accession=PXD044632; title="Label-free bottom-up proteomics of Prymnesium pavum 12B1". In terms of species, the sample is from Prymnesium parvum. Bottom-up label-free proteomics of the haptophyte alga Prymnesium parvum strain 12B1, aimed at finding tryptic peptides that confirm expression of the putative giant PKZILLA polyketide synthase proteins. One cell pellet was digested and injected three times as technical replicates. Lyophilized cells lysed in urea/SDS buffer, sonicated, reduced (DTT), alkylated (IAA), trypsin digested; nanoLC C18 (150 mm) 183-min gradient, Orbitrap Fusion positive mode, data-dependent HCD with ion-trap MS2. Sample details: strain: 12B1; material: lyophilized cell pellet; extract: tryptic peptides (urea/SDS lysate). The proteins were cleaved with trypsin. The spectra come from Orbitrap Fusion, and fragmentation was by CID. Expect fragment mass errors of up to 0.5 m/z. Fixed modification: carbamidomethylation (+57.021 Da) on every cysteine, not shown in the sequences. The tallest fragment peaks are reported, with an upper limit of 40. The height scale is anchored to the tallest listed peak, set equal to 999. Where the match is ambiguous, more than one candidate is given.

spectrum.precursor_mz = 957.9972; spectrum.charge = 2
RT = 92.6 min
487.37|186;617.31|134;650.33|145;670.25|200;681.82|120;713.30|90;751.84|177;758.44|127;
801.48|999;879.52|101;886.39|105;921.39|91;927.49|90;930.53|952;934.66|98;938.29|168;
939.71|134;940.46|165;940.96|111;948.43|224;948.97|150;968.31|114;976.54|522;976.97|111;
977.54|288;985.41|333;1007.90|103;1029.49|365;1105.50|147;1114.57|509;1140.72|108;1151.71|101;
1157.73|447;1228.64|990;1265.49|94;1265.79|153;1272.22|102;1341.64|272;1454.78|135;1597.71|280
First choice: GSMNALIAQVEPSTVVNGK
Probability: 99%
Next best: none
Modifications: none; Theoretical neutral mass: 1913.9881 Da; Precursor error: -4.3 ppm; Protein: H(+)-exporting diphosphatase (AB1Y20_001692, A0AB34K908); Neutral mass: 1913.980 Da
Fragment ions:
ion	m/z
y6	617.31
b7-NH3	670.25
b8	758.44
y8	801.48
b9	886.39
y9	930.53
precursor-H2O++	948.97
b10	985.41
y10	1029.49
b11	1114.57
y11	1157.73
y12	1228.64
y13	1341.64
y14	1454.78
b16	1597.71